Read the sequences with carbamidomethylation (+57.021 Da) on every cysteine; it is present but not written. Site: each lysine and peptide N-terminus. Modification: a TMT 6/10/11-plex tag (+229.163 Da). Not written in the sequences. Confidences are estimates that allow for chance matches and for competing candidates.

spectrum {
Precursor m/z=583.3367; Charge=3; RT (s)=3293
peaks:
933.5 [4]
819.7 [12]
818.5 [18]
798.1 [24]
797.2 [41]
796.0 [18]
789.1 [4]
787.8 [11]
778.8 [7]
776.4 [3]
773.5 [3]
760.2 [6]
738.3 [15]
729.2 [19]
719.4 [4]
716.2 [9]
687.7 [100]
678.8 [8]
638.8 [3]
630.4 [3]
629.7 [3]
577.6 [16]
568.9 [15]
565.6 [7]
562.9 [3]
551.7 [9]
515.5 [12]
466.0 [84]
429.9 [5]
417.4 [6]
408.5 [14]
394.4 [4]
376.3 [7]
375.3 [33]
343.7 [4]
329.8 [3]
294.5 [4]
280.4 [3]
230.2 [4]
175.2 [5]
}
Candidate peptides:
- KVEDVQTDTVR: 99%
Modifications: only the fixed ones
Chemical formula: C69[13C]8H132N18[15N]2O25
Error: +0.1 ppm
Intensity explained: 63%
Protein: Protein MAK16 homolog (PAPYR_2647, A0ABQ8URN0)
Protein positions: 127-137
Measured neutral mass: 1746.988 Da
Order not fixed by the main ion series: V2-E3, Q6-D8
Peak assignments: {"175.2": "y1", "294.5": "b1++", "375.3": "y3", "376.3": "y3 isotope", "408.5": "b3++", "466.0": "b4++", "515.5": "b5++", "577.6": "prec-H2O+++", "687.7": "b8++", "719.4": "y6", "729.2": "b9-H2O++", "738.3": "b9++", "787.8": "b10++", "818.5": "y7", "933.5": "y8"}

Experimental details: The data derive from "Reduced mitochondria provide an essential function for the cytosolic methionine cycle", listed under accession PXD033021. Species sampled: Paratrimastix pyriformis. The sample: material: cells; tmt channels: differential centrifugation subcellular fractions (LOPIT). For digestion, trypsin was used. Instrument used: Orbitrap Fusion. Fragmentation used: CID. MS2 resolution: low (0.5 m/z tolerance).